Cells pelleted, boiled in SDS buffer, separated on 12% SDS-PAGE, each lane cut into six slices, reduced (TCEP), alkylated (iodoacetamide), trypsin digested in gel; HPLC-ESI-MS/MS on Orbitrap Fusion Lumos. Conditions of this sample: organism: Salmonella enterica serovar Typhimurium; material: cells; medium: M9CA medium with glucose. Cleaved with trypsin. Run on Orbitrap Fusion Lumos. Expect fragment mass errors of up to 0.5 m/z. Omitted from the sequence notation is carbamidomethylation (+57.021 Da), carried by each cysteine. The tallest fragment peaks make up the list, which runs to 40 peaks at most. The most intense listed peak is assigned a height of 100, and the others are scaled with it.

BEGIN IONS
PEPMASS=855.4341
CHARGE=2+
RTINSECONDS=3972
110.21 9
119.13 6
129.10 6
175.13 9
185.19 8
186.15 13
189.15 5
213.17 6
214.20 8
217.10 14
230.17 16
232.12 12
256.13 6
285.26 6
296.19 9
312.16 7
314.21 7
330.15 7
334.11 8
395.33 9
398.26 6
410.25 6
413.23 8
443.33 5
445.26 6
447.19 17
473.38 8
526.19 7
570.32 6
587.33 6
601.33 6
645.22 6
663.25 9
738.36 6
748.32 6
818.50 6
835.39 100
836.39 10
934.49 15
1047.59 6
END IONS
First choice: SELDW(diox)LVPHQANLR (prob. 0.90)
Mods: dioxidation on W5; Chemical formula: C75H116N22O24; Explained intensity: 57%; Bonds covered: 10 of 13; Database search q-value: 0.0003; Neutral mass: 1708.854 Da; Order not fixed by the main ion series: S1-E2, A11-L13
Assigned peaks: Imm-H = 110.21 | y1 = 175.13 | a2 = 189.15 | b2 = 217.10 | b3-H2O = 312.16 | b3 = 330.15 | b4 = 445.26 | y4 = 473.38 | y5 = 601.33 | b5-H2O = 645.22 | b5 = 663.25 | y6 = 738.36 | a6 = 748.32 | y7-NH3 = 818.50 | y7 = 835.39 | y7 iso1 = 836.39 | y8 = 934.49 | y9 = 1047.59